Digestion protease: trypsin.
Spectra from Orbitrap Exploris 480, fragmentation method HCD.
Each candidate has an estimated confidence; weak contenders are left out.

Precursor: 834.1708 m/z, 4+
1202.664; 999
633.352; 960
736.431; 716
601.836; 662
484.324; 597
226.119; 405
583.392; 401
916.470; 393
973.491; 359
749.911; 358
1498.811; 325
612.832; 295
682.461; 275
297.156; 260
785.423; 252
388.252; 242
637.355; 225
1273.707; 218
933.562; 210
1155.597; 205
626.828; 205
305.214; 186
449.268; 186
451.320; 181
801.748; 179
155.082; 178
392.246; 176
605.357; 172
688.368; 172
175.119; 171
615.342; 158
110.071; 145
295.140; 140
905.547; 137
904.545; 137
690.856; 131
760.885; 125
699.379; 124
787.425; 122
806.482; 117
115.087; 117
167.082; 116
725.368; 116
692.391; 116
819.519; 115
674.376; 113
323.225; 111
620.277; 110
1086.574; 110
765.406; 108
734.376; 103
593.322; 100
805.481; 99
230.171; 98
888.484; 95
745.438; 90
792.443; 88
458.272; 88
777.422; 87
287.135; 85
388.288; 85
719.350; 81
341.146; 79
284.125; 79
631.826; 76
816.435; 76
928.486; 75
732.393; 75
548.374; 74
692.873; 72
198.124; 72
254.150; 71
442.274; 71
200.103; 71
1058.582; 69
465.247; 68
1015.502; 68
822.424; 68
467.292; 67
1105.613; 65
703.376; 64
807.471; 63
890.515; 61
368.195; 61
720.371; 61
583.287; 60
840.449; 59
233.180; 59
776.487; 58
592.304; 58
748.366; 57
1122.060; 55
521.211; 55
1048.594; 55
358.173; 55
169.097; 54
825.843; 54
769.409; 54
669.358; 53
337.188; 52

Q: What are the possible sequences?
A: (tmtpro)-SGPSPGEGIS(ph)PQSAQAPQAPGDNHVVPVLR (very strong, 99%)

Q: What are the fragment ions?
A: y1 +R 175.119; y4 +PVL 484.324; y5 +V 583.392; y6 +V 682.461; y7 +H 819.519; y8 +N 933.562; y9 +D 1048.594; y10 +G 1105.613; y11 +P 1202.664; y11^2 601.836; y12 +A 1273.707; y12^2 637.355; y14 +PQ 1498.811; y14^2 749.911; y15^2 +A 785.423; y18^2 +SAQ 928.486; b1 +(tmtpro)-S 392.246; b2 +G 449.268; b4 +PS 633.352; b6 +PG 787.425; b7 +E 916.470; b8 +G 973.491; b9 +I 1086.574; y11-NH3^2 593.322; y13-NH3^2 692.873; y16-H2O^2 840.449; b4-H2O 615.342; b6-H2O 769.409; b10-H3PO4 1155.597; a4 605.357; a9 1058.582; internal-GP 155.082; internal-AP 169.097; internal-PQ-CO 198.124; internal-AQ 200.103; internal-PQ 226.119; internal-PGE 284.125; internal-QSA 287.135; internal-QAP 297.156; internal-PGEG 341.146; internal-SAQA 358.173; internal-AQAP 368.195; internal-PGDNH 521.211; internal-PQSAQA 583.287; internal-PGDNHV 620.277; imm(H) 110.071; tag ion 305.214

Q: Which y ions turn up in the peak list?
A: y1, y4, y5, y6, y7, y8, y9, y10, y11, y12, y14, y15 and y18.